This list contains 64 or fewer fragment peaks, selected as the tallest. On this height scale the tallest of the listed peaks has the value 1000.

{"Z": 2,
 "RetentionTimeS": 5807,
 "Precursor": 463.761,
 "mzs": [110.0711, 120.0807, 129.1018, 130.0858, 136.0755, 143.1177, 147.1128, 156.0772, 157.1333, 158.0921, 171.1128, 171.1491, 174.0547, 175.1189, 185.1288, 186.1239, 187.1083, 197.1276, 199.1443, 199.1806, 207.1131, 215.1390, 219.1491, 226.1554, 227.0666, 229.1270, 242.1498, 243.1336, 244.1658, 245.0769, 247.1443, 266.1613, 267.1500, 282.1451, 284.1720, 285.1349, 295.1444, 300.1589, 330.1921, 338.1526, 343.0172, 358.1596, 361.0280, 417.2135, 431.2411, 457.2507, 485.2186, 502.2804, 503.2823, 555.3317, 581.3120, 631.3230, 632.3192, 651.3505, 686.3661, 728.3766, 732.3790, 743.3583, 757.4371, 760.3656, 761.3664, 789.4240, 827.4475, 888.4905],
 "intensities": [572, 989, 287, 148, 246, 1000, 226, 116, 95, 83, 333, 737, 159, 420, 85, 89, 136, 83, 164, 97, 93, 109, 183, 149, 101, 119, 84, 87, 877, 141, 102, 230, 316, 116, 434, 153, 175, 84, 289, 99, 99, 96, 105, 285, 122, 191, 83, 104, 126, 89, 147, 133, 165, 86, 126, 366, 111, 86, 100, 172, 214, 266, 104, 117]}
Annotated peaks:
  120.08 imm(F)
  129.10 y1-H2O+
  130.09 y1-NH3+
  147.11 y1+
  171.15 a2+
  199.14 b2+
  226.16 y2-H2O+
  244.17 y2+
  417.21 y3-NH3+
  485.22 internal FFW[Trp->Kynurenin]
  581.31 y4+
  728.38 y5+
  827.45 y6+
Best hit: VVFFW[Trp->Kynurenin]PK (prob. 0.90)
Chemical formula: C49H67N9O9 | Matched intensity: 34% | Bonds covered: 5 of 6 | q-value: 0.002 | From protein: Alkyl hydroperoxide reductase C (ahpC, P9WQB7) | Position in protein: 49-55 | Order not shown by the fragments: F4-W5

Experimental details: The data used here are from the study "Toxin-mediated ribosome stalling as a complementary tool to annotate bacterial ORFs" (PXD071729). Sample organism: Mycobacterium tuberculosis H37Rv. Protein cleavage by trypsin. Data acquired on Orbitrap Eclipse.